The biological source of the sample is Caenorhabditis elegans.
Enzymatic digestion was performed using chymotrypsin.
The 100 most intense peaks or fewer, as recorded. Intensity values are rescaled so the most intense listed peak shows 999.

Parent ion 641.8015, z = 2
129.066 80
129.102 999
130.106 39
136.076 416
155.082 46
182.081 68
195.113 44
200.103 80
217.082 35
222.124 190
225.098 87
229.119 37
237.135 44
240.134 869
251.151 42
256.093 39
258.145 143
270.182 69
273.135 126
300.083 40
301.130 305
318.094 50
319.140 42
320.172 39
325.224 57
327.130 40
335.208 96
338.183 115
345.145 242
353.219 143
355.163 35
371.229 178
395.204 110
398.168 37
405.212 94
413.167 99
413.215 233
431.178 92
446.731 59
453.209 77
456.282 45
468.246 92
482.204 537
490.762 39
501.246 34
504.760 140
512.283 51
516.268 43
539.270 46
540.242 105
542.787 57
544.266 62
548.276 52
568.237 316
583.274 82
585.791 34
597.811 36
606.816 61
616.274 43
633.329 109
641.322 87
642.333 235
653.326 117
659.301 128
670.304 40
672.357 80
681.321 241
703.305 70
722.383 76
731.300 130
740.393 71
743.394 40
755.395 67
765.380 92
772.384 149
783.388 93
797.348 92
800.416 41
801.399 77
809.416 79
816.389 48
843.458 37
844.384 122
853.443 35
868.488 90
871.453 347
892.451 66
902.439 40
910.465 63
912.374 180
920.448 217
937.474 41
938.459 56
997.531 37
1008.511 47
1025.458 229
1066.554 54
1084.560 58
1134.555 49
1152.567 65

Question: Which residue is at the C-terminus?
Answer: Residue: tyrosine (Y).

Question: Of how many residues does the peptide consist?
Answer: 10 amino acid residues.

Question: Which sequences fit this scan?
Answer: EKIDDSIHYY, 99%

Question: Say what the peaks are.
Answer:
- immonium Y, 136.076
- y1+, 182.081
- b2-H2O+, 240.134
- b2+, 258.145
- internal DDS-H2O, 300.083
- internal DDS, 318.094
- internal SIH-H2O, 320.172
- internal SIH, 338.183
- y2+, 345.145
- b3-H2O+, 353.219
- b3+, 371.229
- internal IDDS, 431.178
- internal DSIH, 453.209
- b4-H2O+, 468.246
- y3+, 482.204
- internal SIHY, 501.246
- b5-H2O+, 583.274
- b6-H2O+, 670.304
- b7-H2O+, 783.388
- y6+, 797.348
- b7+, 801.399
- a8+, 910.465
- y7+, 912.374
- b8-H2O+, 920.448
- b8+, 938.459
- y8+, 1025.458

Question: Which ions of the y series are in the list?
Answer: y1, y2, y3, y6, y7 and y8.

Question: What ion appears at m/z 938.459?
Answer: The annotation at m/z 938.459 is b8+, which stands for the first 8 residues (EKIDDSIH), charge 1+.

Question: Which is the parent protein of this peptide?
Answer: Endoplasmic reticulum lectin 1 (CELE_Y105E8A.2, Q9NF22), residues 26 to 35.

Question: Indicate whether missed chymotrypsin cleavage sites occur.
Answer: The number of missed sites is 1: after Y9.